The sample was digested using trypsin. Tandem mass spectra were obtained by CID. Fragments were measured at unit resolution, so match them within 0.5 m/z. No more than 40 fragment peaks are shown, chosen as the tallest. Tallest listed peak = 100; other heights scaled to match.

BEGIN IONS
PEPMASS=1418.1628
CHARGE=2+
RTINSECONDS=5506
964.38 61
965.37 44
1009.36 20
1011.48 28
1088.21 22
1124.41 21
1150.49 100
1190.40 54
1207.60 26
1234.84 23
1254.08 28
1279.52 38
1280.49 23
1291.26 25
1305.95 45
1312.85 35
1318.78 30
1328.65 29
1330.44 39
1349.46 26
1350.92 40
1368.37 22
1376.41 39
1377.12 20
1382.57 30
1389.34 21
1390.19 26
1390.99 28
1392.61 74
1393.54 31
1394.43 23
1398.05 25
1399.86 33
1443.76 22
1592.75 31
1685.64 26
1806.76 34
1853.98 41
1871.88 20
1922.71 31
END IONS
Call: LSGNASPSAEDLTSILESVGC[+57.0215]EIDNEK [0.90]
Mass error: -0.6 ppm
Matched intensity: 39%
Backbone bonds with an ion: 6 of 26
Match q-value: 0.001
Observed mass: 2834.311 Da
Specificity: one end was not made by the enzyme
Residues the ladder does not order: L1-D11, L12-T13, S14-I15, S18-V19, G20-K27
Explained peaks:
  964.38 y8
  1150.49 y10 +SV
  1279.52 y11 +E
  1392.61 y12 +L
  1592.75 y14 +SI
  1806.76 y16 +LT
  1443.76 b15
  1871.88 b19
  1011.48 b11-H2O
  1124.41 b12-H2O
  965.37 y8 isotope
  1280.49 y11 isotope
  1393.54 y12 isotope